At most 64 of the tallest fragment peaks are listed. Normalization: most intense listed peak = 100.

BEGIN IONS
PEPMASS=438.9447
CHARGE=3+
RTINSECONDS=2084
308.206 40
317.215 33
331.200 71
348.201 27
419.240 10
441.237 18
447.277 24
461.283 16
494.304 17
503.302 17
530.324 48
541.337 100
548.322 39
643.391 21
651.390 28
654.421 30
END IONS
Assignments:
y3: 331.200
y5: 541.337
y6: 654.421
b4: 447.277
b5: 548.322
y9-H2O 2+: 494.304
b6-H2O: 643.391
First choice: PVIHTLLPLSPK (0.99)
PTMs: none
Theoretical neutral mass: 1313.8071 Da
Precursor error: +3.9 ppm
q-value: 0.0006
Measured neutral mass: 1313.812 Da
Termini: one end was not made by the enzyme
Order taken from the database: P1-H4, P8-L9, S10-K12

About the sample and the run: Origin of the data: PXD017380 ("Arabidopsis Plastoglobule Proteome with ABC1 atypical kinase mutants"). Taxonomy: Arabidopsis thaliana. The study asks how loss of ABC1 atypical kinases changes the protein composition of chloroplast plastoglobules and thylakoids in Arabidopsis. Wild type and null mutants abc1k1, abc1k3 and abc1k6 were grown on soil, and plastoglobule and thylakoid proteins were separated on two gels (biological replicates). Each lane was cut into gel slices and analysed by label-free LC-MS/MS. Recorded for this sample: strain: Col-0; time: 2.5 weeks growth; medium: soil, 16 hour photoperiod. enzyme=trypsin. These spectra were measured on Q Exactive.